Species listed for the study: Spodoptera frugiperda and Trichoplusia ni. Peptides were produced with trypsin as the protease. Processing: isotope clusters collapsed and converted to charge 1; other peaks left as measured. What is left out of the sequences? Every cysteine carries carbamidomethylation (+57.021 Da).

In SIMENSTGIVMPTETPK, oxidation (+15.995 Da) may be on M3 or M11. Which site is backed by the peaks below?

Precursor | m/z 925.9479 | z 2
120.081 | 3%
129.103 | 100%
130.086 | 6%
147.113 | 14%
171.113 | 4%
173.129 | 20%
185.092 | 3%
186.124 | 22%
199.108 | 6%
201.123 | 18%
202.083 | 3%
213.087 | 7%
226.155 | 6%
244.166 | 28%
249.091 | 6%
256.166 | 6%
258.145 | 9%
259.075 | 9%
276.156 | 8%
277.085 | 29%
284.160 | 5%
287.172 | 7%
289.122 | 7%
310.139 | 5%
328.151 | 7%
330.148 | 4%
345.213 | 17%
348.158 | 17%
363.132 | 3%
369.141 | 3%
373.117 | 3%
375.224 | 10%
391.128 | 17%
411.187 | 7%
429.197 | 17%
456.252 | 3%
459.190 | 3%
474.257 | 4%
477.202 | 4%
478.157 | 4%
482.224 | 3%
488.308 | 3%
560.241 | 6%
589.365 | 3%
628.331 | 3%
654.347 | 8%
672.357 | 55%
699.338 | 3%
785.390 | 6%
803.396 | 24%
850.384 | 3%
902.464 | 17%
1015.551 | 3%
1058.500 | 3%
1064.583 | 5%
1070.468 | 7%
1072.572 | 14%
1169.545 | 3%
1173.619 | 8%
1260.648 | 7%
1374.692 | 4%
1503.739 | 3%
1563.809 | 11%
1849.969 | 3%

Position of the modification: M3. Written out: SIM[+15.9949]ENSTGIVMPTETPK. The observation of b3 at 348.158, y7 at 803.396 and y8 at 902.464 is consistent with M3 and inconsistent with M11.

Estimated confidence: 0.99
Marked peaks: y1 (147.113) | y2 (244.166) | y3 (345.213) | y4 (474.257) | y6 (672.357) | y7 (803.396) | y8 (902.464) | y9 (1015.551) | y10 (1072.572) | y11 (1173.619) | y12 (1260.648) | y13 (1374.692) | y14 (1503.739) | b2 (201.123) | b3 (348.158) | b4 (477.202) | y1-H2O (129.103) | y1-NH3 (130.086) | y2-H2O (226.155) | y6-H2O (654.347) | y7-H2O (785.390) | b3-CH4SO (284.160) | b3-H2O (330.148) | b4-H2O (459.190) | a2 (173.129) | int(GI) (171.113) | int(PT) (199.108) | int(NS) (202.083) | int(M[+15.9949]E-CO) (249.091) | int(M[+15.9949]E-H2O) (259.075) | int(M[+15.9949]E) (277.085) | int(PTE-H2O) (310.139) | int(PTE) (328.151) | int(M[+15.9949]EN-H2O) (373.117) | int(M[+15.9949]EN) (391.128) | int(PTET) (429.197) | int(M[+15.9949]ENS) (478.157)